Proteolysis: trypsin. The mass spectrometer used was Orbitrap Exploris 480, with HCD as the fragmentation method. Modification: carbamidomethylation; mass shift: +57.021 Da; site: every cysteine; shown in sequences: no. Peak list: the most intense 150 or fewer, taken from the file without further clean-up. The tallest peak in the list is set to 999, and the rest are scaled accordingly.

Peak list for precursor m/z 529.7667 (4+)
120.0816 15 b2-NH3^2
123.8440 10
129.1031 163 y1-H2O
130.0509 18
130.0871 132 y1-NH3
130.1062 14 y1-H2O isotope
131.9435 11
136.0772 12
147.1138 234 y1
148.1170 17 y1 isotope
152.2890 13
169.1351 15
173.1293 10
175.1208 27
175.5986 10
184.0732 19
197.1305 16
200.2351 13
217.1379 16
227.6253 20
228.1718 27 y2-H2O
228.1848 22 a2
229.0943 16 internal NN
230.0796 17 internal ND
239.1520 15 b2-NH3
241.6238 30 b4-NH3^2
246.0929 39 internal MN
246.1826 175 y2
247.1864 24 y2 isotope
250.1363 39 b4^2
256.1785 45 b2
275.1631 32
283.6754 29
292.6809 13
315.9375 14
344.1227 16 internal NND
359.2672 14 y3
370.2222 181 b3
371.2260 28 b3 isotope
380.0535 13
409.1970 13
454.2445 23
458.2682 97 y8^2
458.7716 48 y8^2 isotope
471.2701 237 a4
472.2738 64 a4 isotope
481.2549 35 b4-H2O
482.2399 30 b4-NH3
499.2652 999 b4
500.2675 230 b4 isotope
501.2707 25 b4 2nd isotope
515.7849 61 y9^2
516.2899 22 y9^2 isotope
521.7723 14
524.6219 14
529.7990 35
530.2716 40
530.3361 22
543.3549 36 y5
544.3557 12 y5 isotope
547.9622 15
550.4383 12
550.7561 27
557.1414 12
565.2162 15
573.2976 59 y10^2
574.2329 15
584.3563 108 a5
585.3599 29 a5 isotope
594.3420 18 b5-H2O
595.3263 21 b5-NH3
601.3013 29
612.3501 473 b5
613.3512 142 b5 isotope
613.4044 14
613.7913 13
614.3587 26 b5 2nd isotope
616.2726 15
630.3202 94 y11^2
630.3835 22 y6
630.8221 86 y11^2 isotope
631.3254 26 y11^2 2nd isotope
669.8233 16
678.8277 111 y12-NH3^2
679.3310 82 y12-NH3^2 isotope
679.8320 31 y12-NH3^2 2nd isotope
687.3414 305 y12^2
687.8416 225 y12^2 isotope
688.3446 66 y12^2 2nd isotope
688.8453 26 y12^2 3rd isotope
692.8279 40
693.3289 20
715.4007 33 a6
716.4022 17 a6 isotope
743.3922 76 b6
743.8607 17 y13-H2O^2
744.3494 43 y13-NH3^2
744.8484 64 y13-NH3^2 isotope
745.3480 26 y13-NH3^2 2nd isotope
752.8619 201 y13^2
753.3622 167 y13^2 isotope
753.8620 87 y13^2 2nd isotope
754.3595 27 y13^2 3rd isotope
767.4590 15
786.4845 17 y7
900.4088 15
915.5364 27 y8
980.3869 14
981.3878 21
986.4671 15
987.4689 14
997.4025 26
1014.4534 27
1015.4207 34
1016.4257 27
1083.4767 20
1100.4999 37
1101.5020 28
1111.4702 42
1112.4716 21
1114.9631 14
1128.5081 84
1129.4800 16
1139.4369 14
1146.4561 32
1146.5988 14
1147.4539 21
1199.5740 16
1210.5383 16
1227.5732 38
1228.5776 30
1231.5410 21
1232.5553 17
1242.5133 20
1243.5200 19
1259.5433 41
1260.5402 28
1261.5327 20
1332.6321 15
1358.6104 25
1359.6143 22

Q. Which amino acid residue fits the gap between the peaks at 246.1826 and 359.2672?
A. Between the peaks lies a gap of 113.0846, matching leucine or isoleucine (L/I), for which the residue mass is 113.0841.

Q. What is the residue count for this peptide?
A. Residue count: 18.

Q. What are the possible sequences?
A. RVNELMNNDDERSPSIVK [99%]

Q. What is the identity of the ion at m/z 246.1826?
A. m/z 246.1826 is due to y2, that is, the last 2 residues (VK), charge 1+.

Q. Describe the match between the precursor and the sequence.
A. Compared with the calculated m/z (529.7667), the error amounts to -0.1 ppm.